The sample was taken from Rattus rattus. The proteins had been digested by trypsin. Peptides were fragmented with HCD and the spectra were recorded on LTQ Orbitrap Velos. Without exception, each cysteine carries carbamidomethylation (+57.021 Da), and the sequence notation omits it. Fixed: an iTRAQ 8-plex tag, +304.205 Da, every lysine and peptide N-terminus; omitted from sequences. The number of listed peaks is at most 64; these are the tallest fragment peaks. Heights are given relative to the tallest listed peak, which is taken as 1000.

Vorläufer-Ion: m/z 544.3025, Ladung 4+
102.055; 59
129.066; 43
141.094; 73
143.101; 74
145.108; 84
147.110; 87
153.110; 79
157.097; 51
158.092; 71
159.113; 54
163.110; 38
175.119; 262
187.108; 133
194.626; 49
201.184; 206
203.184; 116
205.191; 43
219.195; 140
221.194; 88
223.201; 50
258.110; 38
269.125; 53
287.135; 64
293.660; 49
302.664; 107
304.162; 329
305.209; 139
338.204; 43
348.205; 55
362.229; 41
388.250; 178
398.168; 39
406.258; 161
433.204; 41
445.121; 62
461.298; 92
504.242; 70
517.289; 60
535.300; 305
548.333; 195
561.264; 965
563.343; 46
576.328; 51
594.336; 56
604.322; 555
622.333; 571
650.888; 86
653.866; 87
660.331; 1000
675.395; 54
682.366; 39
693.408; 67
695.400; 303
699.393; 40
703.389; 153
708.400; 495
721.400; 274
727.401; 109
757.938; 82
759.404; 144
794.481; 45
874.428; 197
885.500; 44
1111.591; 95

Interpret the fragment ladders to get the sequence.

In neutral form, the 4+ precursor at m/z 544.3025 has a mass of 2173.181 Da.

y series (read from the C-terminus; start 19.018, water plus a proton):
y1 175.119: +156.101 = R
y2 304.162: +129.043 = E
y3 433.204: +129.042 = E
y4 504.242: +71.038 = A
y5 561.264: +57.022 = G
y6 660.331: +99.067 = V
y7 759.404: +99.073 = V
y8 874.428: +115.024 = D
From the last y ion up to MH+: 1299.76 = a gap (residues unknown)

Series: b; read from: N-terminus; start: a proton (1.007):
b1 406.258: +405.251 = T with the terminal +304.21
b2 535.300: +129.042 = E
b3 622.333: +87.033 = S
b4 721.400: +99.067 = V

From b 721.400, y 874.428 and the neutral mass: 579.37 = possibly F + K(+304.21) (order not shown)

Together the steps give TESV<579.37>DVVGAEER, with each open stretch written as its mass.

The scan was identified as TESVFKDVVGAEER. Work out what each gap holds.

579.37 = FK[iTRAQ8plex] (calculated 579.369)
Whole peptide: calculated 2173.184 Da, measured 2173.181.

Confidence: 99%
Peak identities:
immonium E: 102.055
int. GA: 129.066
int. VG: 157.097
y1-NH3: 158.092
int. SV-CO: 159.113
y1: 175.119
int. SV: 187.108
int. GAE: 258.110
y2-NH3: 287.135
y2: 304.162
tag ion: 305.209
b1: 406.258
y3: 433.204
y4: 504.242
b2-H2O: 517.289
b2: 535.300
int. KD: 548.333
y5: 561.264
a3: 594.336
b3-H2O: 604.322
b3: 622.333
b6(2+): 650.888
y9(2+): 653.866
y6: 660.331
a4: 693.408
int. FKD: 695.400
b7-H2O(2+): 699.393
b4-H2O: 703.389
b7(2+): 708.400
b4: 721.400
y10(2+): 727.401
b8(2+): 757.938
y7: 759.404
int. VFKD: 794.481
y8: 874.428